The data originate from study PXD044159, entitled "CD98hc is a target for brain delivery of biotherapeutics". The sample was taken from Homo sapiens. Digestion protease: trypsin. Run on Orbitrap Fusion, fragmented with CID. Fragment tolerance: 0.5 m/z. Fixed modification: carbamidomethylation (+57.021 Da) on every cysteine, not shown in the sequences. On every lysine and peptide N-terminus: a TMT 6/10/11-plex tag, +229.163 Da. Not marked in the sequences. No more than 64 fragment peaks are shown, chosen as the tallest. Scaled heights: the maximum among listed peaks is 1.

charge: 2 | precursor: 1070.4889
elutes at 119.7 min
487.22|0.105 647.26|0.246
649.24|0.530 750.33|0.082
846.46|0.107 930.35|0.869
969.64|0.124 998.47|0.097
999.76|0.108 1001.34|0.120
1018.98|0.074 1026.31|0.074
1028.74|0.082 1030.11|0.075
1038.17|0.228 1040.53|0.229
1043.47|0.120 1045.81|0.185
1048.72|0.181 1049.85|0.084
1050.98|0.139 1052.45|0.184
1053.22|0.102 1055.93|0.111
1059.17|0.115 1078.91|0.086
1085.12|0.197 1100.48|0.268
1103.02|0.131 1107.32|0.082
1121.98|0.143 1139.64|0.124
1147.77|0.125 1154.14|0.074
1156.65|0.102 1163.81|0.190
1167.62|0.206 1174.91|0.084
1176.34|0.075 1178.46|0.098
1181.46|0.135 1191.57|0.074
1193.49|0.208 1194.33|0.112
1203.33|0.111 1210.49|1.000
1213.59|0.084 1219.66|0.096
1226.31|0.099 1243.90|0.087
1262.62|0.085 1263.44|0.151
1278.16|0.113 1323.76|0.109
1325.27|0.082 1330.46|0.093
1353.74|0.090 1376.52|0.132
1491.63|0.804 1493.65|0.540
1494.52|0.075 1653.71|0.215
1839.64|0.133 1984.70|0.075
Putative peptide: AWCPADAVYLDSEEER
How sure: very likely, 90%
Formula: C90[13C]4H139N22[15N]O32S | Calculated monoisotopic mass: 2138.9782 Da | Precursor mass error: -7.0 ppm | Intensity explained: 52% | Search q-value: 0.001 | Protein: Protein-glutamine gamma-glutamyltransferase 2 (TGM2, P21980) | Position in protein: 141-156 | Species: Homo sapiens | Measured neutral mass: 2138.963 Da | Residues whose order the peaks leave open: P4-D6, S12-R16
Matched peaks: b2 487.22, b3 647.26, y5 649.24, b6 930.35, b7 1001.34, y8 1040.53, b8 1100.48, y10-17 1193.49, y10-17 isotope 1194.33, y10 1210.49, b9 1263.44, b10 1376.52, b11 1491.63, y13 1493.65, y13 isotope 1494.52, y14 1653.71, y15 1839.64